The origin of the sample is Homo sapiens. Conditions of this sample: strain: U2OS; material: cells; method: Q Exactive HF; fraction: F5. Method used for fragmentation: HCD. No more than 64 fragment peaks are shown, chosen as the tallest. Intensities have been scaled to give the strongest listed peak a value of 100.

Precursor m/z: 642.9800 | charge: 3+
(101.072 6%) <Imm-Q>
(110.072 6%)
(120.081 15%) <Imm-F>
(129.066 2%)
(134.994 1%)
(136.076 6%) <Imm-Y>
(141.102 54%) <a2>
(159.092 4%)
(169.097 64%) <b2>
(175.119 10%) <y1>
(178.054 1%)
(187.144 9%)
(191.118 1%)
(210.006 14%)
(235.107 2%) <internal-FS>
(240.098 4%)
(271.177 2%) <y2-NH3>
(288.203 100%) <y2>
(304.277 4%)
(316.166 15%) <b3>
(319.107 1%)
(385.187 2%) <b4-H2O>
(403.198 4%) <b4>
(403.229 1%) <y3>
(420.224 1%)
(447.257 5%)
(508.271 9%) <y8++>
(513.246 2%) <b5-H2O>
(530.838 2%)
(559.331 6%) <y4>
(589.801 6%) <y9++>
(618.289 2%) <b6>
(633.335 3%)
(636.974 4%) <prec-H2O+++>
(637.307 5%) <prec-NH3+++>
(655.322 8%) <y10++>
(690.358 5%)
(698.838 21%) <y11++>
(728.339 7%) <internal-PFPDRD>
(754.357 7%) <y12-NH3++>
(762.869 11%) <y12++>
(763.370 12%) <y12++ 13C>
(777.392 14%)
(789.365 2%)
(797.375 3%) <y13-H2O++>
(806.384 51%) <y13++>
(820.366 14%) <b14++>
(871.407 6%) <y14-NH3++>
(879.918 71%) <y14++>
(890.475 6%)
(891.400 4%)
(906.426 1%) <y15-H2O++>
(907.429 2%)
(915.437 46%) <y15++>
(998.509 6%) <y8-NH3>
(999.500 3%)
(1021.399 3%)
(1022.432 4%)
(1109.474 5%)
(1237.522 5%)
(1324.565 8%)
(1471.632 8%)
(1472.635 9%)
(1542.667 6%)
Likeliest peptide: PAFSQSMYPFPDRDLR
Confidence: very high
Modifications: none
Chemical formula: C87H127N23O25S
Calculated monoisotopic mass: 1925.9094 Da
Share of listed intensity explained: 80%
Protein match: Histone-lysine N-methyltransferase MECOM (MECOM, Q03112)
Observed mass: 1925.918 Da